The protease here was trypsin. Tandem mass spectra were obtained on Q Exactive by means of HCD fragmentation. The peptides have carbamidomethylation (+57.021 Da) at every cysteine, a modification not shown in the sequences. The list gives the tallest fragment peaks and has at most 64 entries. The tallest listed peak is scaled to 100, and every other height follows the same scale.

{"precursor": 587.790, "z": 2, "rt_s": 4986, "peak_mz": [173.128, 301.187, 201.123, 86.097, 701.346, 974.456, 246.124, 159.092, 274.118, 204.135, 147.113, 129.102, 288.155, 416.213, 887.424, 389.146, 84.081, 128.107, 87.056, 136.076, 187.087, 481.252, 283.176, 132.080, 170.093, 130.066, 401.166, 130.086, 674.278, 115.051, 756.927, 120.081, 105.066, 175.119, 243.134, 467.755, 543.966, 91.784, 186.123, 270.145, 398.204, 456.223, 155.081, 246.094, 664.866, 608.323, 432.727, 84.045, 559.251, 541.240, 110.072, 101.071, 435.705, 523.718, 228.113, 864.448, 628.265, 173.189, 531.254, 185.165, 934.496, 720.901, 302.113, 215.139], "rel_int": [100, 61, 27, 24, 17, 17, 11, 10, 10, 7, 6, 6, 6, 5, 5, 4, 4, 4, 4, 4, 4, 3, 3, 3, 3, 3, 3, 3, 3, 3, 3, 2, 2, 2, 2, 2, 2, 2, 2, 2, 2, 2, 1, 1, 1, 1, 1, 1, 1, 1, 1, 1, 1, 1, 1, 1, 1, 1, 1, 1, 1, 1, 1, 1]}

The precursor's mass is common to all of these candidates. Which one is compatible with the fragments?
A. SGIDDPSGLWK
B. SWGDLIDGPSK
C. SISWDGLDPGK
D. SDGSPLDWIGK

C fits best. Counting the matched b and y ions gives 1 for A, 3 for B, 9 for C and 2 for D.

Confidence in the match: 0.99
Peak assignments: 84.081 -> K-NH3 immonium | 86.097 -> L/I immonium | 129.102 -> y1-H2O | 130.086 -> y1-NH3 | 147.113 -> y1 | 155.081 -> internal PG | 159.092 -> W immonium | 173.128 -> a2 | 186.123 -> y2-H2O | 201.123 -> b2 | 204.135 -> y2 | 246.124 -> internal SW-CO | 270.145 -> b3-H2O | 274.118 -> internal SW | 283.176 -> y3-H2O | 288.155 -> b3 | 301.187 -> y3 | 302.113 -> internal WD | 389.146 -> internal SWD | 398.204 -> y4-H2O | 401.166 -> internal DGLD | 416.213 -> y4 | 435.705 -> y8-NH3^2 | 456.223 -> b4-H2O | 701.346 -> y7 | 887.424 -> y8 | 974.456 -> y9